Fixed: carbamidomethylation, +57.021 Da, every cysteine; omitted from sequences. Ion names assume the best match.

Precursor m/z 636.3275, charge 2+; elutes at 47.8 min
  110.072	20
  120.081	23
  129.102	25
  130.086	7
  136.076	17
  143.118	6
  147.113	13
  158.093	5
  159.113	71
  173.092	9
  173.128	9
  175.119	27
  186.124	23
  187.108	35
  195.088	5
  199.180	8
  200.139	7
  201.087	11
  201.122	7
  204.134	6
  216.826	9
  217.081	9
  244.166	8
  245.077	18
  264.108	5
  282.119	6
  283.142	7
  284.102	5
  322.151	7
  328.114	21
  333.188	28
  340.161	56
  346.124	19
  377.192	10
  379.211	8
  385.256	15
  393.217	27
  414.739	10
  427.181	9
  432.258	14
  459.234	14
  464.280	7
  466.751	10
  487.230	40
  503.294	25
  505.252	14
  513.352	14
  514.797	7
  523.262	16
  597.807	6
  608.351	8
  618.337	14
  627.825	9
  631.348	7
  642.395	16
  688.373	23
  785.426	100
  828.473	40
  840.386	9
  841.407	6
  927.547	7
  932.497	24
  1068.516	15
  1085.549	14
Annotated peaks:
175.12,y1 +R
333.19,y3 +GT
432.26,y4 +V
503.29,y5 +A
631.35,y6 +Q
688.37,y7 +G
785.43,y8 +P
393.22,y8 2+
932.50,y9 +F
466.75,y9 2+
1085.55,y10 +H[Oxidation]
187.11,b2 +SV
340.16,b3 +H[Oxidation]
487.23,b4 +F
158.09,y1-NH3
1068.52,y10-NH3
322.15,b3-H2O
159.11,a2
459.23,a4
283.14,internal-PGQ
110.07,Imm-H
120.08,Imm-F
Possible peptides:
* SVH[Oxidation]FPGQAVGTR (very likely, 90%)
Mods: oxidation on H3
Calculated monoisotopic mass: 1270.6418 Da
Mass error: -1.1 ppm
Bonds covered: 9 of 11
Source protein: Glutamine--fructose-6-phosphate aminotransferase [isomerizing] 1 (Gfpt1, P47856)
Position in protein: 191-202
Protein's organism: Mus musculus
Order not shown by the fragments: S1-V2, G10-T11

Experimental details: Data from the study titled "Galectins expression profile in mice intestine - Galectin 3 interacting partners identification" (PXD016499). Biological source: Mus musculus. The study asks whether glycolipid- and galectin-driven (GL-Lect) endocytosis operates in mouse intestinal enterocytes. Galectins in jejunum enterocyte lysates were enriched with lactose beads and identified by MS. His-tagged galectin-3 bound to jejunum (versus PBS alone) was pulled down with Ni-NTA to identify its binding partners. Recorded for this sample: strain: C57BL/6; material: jejunum enterocytes. Digestion enzyme: trypsin. Precursors were fragmented using HCD.